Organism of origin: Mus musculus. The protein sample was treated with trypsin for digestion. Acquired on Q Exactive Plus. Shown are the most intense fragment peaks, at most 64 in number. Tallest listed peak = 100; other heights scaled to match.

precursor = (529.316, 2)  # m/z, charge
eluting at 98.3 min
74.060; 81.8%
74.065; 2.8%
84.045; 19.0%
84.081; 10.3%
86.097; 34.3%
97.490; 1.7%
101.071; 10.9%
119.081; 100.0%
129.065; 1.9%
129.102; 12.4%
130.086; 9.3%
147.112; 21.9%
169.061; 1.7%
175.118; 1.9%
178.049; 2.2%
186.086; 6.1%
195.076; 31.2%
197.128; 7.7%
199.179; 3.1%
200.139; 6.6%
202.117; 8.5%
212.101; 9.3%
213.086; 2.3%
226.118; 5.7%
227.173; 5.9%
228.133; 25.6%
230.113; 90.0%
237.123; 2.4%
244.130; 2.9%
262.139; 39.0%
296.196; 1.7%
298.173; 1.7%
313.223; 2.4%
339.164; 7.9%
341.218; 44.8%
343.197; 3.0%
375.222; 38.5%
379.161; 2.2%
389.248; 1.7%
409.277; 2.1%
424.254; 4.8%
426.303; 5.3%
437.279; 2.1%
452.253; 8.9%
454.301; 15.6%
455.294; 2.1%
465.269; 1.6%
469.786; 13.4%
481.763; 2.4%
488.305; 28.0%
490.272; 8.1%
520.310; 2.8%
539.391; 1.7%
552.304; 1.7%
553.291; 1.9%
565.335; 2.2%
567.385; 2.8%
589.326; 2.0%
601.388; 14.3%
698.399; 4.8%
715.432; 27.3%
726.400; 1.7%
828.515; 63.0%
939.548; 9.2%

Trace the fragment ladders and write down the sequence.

In neutral form, the 2+ precursor at m/z 529.316 has a mass of 1056.617 Da.

Reading the y ions from the C-terminus, with water plus a proton (19.018) as the start:
y1 147.112: +128.094 = K
y2 262.139: +115.027 = D
y3 375.222: +113.083 = L/I
y4 488.305: +113.083 = L/I
y5 601.388: +113.083 = L/I
y6 715.432: +114.044 = N
y7 828.515: +113.083 = L/I
Subtract the last y ion from the whole peptide (MH+): 229.11 = tentatively Q + T, order unknown

b ladder as read from the N-terminus, with a proton (1.007) as the base:
b2 230.113: +229.106 = tentatively Q + T, order unknown
b3 343.197: +113.084 = L/I

From these steps alone: {229.106}LNLLLDK. L = Leu or Ile.

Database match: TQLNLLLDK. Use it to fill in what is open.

TQ weighs 229.106, for the gap of 229.106.
Its calculated mass is 1056.618 Da, and the precursor gives 1056.617.

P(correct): 99%
Assignments: 74.060 -> a1, 84.045 -> immonium Q-NH3, 84.081 -> immonium K-NH3, 86.097 -> immonium L/I, 101.071 -> immonium Q, 129.102 -> y1-H2O, 130.086 -> y1-NH3, 147.112 -> y1, 199.179 -> internal LL-CO, 200.139 -> internal LN-CO, 202.117 -> a2, 212.101 -> b2-H2O, 213.086 -> b2-NH3, 227.173 -> internal LL, 228.133 -> internal LN, 230.113 -> b2, 244.130 -> y2-H2O, 262.139 -> y2, 341.218 -> internal LNL, 343.197 -> b3, 375.222 -> y3, 454.301 -> internal LNLL, 469.786 -> y8-H2O(2+), 488.305 -> y4, 520.310 -> parent-H2O(2+), 553.291 -> b5-NH3, 601.388 -> y5, 698.399 -> y6-NH3, 715.432 -> y6, 828.515 -> y7, 939.548 -> y8-NH3